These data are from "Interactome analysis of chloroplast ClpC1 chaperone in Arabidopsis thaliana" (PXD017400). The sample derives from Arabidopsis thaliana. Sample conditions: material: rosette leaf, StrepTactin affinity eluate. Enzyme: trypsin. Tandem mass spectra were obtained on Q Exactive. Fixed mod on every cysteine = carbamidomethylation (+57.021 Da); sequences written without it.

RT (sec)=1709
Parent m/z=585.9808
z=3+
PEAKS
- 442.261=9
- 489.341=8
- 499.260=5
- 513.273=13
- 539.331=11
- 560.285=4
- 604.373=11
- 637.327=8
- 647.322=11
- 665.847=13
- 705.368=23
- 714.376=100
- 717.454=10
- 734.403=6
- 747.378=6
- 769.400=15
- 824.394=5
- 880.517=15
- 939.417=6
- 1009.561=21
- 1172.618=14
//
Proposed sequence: LSQPGTYEYLDKITK
Estimated probability: 99%
Intensity explained: 78%
Bonds covered: 9 of 14
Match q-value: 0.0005
Peak annotations: y4 = 489.341, y5 = 604.373, y6 = 717.454, y7 = 880.517, y8 = 1009.561, y9 = 1172.618, y10(2+) = 637.327, y11(2+) = 665.847, y12(2+) = 714.376, b7 = 747.378, y12-H2O(2+) = 705.368, y13-H2O(2+) = 769.400